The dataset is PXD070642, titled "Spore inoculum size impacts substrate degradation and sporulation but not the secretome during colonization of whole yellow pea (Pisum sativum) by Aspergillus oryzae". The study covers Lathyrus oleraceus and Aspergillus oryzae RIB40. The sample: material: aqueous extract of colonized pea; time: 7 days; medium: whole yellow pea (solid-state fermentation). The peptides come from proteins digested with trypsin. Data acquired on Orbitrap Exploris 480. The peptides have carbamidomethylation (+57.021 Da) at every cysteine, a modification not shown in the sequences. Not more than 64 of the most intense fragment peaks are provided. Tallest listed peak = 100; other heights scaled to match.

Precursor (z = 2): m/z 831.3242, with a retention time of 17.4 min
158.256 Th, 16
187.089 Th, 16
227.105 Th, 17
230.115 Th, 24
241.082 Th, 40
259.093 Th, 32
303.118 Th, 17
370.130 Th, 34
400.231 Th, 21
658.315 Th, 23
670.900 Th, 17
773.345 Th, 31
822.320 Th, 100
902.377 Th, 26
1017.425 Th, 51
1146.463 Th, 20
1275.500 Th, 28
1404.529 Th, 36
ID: QEEEEDEDEERQP (prob. 0.99)
Chemical formula: C64H96N18O34
Mass error: +0.1 ppm
Backbone bonds with an ion: 8 of 12
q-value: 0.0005
Observed mass: 1660.634 Da
Order not shown by the fragments: Q1-E2, R11-P13
Fragment matches: 822.320: precursor-H2O++, 1017.425: y8, 241.082: b2-NH3, 1404.529: y11, 370.130: b3-NH3, 259.093: int EE, 773.345: y6, 1275.500: y10, 902.377: y7, 230.115: a2, 658.315: y5, 400.231: y3, 1146.463: y9, 227.105: y2-NH3